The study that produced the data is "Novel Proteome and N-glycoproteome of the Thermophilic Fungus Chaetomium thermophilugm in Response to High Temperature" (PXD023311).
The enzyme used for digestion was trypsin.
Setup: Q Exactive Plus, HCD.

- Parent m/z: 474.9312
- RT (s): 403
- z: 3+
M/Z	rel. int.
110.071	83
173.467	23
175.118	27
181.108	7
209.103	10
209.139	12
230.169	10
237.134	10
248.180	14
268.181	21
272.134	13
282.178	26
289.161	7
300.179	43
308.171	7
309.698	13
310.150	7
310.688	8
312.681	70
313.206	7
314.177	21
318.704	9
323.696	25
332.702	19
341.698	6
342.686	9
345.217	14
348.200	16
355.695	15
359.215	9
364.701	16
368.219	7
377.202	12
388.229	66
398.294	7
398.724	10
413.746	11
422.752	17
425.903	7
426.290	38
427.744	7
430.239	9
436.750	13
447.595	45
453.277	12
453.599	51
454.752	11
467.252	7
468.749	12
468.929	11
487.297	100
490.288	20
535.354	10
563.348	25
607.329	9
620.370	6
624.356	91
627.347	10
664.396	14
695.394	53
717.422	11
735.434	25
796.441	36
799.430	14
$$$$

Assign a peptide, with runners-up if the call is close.
1. (tmt)-M(ox)LHTAHVVNR (high)

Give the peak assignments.
487.297 -> y4, 624.356 -> y5, 110.071 -> immonium H, 312.681 -> y5++, 388.229 -> y3, 695.394 -> y6, 453.599 -> precursor-CH4SO+++, 426.290 -> b2-CH4SO, 796.441 -> y7, 175.118 -> y1, 735.434 -> b5-CH4SO, 563.348 -> b3-CH4SO, 314.177 -> b3++, 490.288 -> b2, 364.701 -> b4++, 348.200 -> y6++, 355.695 -> b4-H2O++, 664.396 -> b4-CH4SO, 799.430 -> b5, 272.134 -> y2-NH3, 209.139 -> internal HV-CO, 468.749 -> b6++, 377.202 -> b1, 468.929 -> precursor-H2O+++, 230.169 -> intact tag, 237.134 -> internal HV, 398.724 -> y7++, 209.103 -> internal AH, 627.347 -> b3, 607.329 -> y5-NH3, 289.161 -> y2, 181.108 -> internal AH-CO, 308.171 -> internal AHV, 467.252 -> y8++, 310.150 -> internal HTA

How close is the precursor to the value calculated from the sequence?
Referenced to the computed m/z of 474.9328, the error is -3.3 ppm.

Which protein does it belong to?
2-methoxy-6-polyprenyl-1,4-benzoquinol methylase, mitochondrial (COQ5, G0S8V1, Chaetomium thermophilum), residues 158 to 167.

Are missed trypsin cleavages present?
Missed cleavages: none.